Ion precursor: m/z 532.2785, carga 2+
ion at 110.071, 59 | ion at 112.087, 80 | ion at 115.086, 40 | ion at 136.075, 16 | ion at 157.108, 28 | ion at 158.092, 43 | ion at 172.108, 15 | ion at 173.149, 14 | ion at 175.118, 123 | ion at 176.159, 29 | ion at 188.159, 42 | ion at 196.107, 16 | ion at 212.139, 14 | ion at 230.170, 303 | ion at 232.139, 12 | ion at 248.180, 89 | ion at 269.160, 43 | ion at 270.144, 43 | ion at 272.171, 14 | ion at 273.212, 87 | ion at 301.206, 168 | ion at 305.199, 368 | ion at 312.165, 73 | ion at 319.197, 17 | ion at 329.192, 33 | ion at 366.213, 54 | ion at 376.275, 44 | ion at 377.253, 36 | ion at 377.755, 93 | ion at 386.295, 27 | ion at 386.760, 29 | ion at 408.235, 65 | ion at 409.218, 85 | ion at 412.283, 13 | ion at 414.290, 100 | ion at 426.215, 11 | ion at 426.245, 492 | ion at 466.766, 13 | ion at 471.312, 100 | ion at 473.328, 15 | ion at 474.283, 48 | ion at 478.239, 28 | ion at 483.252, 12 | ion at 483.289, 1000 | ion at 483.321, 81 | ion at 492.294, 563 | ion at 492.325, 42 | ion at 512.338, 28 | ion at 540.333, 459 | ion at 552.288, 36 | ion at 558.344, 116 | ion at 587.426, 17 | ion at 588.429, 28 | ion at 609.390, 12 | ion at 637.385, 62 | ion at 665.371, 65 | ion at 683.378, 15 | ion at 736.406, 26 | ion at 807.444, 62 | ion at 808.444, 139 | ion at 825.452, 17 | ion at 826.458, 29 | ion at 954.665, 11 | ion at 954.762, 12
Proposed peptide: (+229.16)-ALGS(+79.97)PPGR, 99%
Mods: a TMT 6/10/11-plex tag on the N-terminus and phosphorylation on S4; Calculated monoisotopic mass: 1062.5426 Da; Source protein: Protein kinase domain-containing protein (CHLRE_03g164250v5, A0A2K3DWM0); Protein positions: 1468-1475; Protein's organism: Chlamydomonas reinhardtii; Neutral mass: 1062.542 Da; Residues whose order the peaks leave open: none
Explained peaks:
175.118: y1
232.139: y2
329.192: y3
426.245: y4
301.206: b1
414.290: b2
471.312: b3
157.108: y1-H2O
158.092: y1-NH3
312.165: y3-NH3
408.235: y4-H2O
409.218: y4-NH3
552.288: y6-H3PO4
665.371: y7-H3PO4
540.333: b4-H3PO4
637.385: b5-H3PO4
273.212: a1
386.295: a2
483.289: precursor-H3PO4 2+
112.087: imm R-NH3
230.170: whole tag

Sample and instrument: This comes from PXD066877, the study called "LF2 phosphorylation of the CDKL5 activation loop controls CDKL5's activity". Sample source (organism): Chlamydomonas reinhardtii. Experimental condition: method: TMT 6-plex, Q Exactive Plus. Enzyme used for proteolysis: trypsin. Spectra were acquired by HCD fragmentation.